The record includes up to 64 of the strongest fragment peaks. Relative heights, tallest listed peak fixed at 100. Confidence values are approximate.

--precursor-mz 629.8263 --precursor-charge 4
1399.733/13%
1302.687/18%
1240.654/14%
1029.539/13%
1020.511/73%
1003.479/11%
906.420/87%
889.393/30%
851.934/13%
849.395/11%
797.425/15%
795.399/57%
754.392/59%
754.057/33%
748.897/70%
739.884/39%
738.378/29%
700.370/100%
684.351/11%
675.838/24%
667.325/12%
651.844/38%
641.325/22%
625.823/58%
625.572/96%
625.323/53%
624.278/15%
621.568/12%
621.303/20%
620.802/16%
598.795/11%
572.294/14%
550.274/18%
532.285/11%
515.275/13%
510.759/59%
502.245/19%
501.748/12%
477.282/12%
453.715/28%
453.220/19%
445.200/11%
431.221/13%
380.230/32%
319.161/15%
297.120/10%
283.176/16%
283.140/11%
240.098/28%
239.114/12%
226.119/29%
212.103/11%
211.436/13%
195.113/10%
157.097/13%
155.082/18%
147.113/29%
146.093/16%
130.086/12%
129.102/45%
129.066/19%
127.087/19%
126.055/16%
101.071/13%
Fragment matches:
ion	m/z
y1	147.113
y3	319.161
y6	641.325
y8	795.399
y13	1302.687
y13++	651.844
y14	1399.733
y14++	700.370
y23+++	754.057
b15++	748.897
b16++	797.425
y1-H2O	129.102
y1-NH3	130.086
b2-H2O	239.114
b2-NH3	240.098
b3-NH3	297.120
b6-NH3	624.278
b8-NH3	849.395
b9-NH3	906.420
b9-H2O++	453.220
b9-NH3++	453.715
b10-NH3	1003.479
b10-H2O++	501.748
b10-NH3++	502.245
b11-H2O++	550.274
b12-H2O++	598.795
b14-H2O++	675.838
b15-H2O++	739.884
a1	101.071
p-H2O++++	625.323
p-NH3++++	625.572
internal GP-CO	127.087
internal GP	155.082
internal PP	195.113
internal PQ	226.119
internal PQG	283.140
internal PGK	283.176
internal PPGK	380.230
internal PPPGK	477.282
p-NH3++++ iso1	625.823
y23+++ iso1	754.392
Proposed sequence: QQGGNRPQGPPPPGKPQGPPPQGDK [90%]
Modified residues: none
Monoisotopic mass: 2515.2680 Da
Precursor mass error: +3.2 ppm
Matched intensity: 73%
Bond coverage: 9 of 24
Protein: Basic salivary proline-rich protein 1 (PRB1, P04280)
Organism: Homo sapiens
Order not shown by the fragments: G3-P11, P13-K15, G18-P19, P20-Q22, G23-D24

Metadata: Origin (species): Homo sapiens. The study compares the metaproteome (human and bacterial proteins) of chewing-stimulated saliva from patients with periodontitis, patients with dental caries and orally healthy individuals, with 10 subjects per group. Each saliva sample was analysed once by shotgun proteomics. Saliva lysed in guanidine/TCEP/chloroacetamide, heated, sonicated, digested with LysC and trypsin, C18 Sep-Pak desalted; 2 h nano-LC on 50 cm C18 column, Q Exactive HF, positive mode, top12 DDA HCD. Sample details: material: stimulated saliva; extract: LysC and trypsin digest; method: nano-LC C18 reversed phase, Q Exactive HF, top12 DDA HCD. Peptide fragmentation: HCD.